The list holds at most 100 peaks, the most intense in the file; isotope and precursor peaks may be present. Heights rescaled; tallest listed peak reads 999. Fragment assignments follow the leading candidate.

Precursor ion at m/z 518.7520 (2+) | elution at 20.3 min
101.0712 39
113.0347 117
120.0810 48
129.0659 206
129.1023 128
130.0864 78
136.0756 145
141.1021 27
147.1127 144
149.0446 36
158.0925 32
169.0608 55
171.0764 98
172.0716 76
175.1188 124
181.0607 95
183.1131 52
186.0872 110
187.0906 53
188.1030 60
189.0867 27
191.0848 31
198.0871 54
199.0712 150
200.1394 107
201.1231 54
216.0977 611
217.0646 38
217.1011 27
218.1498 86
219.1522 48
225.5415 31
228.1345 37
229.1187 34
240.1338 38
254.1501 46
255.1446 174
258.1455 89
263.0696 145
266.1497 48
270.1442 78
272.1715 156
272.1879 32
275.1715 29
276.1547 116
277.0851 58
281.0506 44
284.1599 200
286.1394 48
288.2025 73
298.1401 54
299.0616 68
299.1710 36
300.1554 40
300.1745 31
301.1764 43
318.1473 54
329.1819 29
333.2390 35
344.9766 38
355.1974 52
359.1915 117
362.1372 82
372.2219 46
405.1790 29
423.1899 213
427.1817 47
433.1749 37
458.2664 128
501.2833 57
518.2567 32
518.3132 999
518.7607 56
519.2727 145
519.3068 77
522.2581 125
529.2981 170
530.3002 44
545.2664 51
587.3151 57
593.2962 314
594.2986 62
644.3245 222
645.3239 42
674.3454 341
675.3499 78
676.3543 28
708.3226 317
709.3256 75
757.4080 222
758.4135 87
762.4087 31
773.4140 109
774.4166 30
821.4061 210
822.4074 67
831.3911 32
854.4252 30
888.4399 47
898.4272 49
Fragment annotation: 147.11 [y1 +K], 276.15 [y2 +E], 423.19 [y3 +M[Oxidation]], 522.26 [y4 +V], 593.30 [y5 +A], 708.32 [y6 +D], 821.41 [y7 +L], 216.10 [b2 +TN], 329.18 [b3 +L], 129.10 [y1-H2O], 130.09 [y1-NH3], 258.15 [y2-H2O], 359.19 [y3-CH4SO], 405.18 [y3-H2O], 529.30 [y5-CH4SO], 644.32 [y6-CH4SO], 757.41 [y7-CH4SO], 198.09 [b2-H2O], 199.07 [b2-NH3], 427.18 [b4-NH3], 188.10 [a2], 286.14 [int DAV], 300.16 [int LDA], 318.15 [int AVM[Oxidation]], 433.17 [int DAVM[Oxidation]], 217.10 [b2+i], 530.30 [y5-CH4SO+i], 594.30 [y5+i], 645.32 [y6-CH4SO+i], 709.33 [y6+i], 758.41 [y7-CH4SO+i], 822.41 [y7+i]
Plausible peptides: {"TNLDAVM[Oxidation]EK": 0.99}
Formula: C42H73N11O17S | Theoretical neutral mass: 1035.4907 Da | Precursor error: -1.2 ppm | Matched intensity: 41% | Bonds covered: 7 of 8 | Neutral mass: 1035.489 Da

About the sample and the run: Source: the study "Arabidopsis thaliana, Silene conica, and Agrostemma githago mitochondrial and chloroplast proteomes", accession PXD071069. Sample details: organism: Arabidopsis thaliana; strain: Col-0; material: purified chloroplasts from rosette leaves; time: about 9 weeks after sowing; medium: potting mix, short day (10 h light); extract: PreOmics iST lysis, S-trap tryptic digest. The peptides come from proteins digested with trypsin. Instrument: Q Exactive HF (fragmentation by HCD).